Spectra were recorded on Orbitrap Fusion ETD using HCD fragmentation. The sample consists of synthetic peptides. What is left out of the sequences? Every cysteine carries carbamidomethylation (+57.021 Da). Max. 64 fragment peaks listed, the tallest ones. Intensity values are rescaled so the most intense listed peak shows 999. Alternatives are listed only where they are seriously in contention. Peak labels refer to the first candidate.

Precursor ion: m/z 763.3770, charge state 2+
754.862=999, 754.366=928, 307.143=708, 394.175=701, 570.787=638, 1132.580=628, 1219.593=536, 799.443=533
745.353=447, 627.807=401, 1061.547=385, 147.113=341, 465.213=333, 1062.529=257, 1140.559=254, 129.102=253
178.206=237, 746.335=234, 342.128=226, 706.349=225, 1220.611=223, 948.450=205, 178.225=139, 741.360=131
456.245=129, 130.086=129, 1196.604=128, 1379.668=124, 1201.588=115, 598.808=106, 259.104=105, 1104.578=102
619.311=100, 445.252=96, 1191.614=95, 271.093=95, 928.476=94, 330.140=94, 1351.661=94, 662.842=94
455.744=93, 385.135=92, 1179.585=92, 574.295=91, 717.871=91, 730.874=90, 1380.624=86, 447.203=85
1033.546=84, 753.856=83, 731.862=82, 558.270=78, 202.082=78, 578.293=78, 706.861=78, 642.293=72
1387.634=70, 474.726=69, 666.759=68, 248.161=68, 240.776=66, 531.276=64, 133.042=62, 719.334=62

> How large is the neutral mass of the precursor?
The expression (m/z − 1.00728) × 2 evaluates to 1524.739 Da.

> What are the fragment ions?
147.113 y1; 307.143 y2; 394.175 y3; 465.213 y4; 578.293 y5; 741.360 y6; 1196.604 y10; 598.808 y10 2+; 662.842 y12 2+; 706.349 y13 2+; 202.082 b2; 259.104 b3; 330.140 b4; 948.450 b9; 474.726 b9 2+; 1061.547 b10; 531.276 b10 2+; 1132.580 b11; 1219.593 b12; 1379.668 b13; 129.102 y1-H2O; 130.086 y1-NH3; 447.203 y4-H2O; 1179.585 y10-NH3; 558.270 b11-NH3 2+; 1201.588 b12-H2O; 1033.546 a10; 1104.578 a11; 1191.614 a12; 754.366 precursor-H2O 2+; 754.862 precursor-NH3 2+; 619.311 PRTTY internal; 133.042 Imm-C(cam); 706.861 y13 2+ 13C; 1220.611 b12 13C

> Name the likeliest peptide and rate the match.
NSGAPRTTYLASCK [0.99]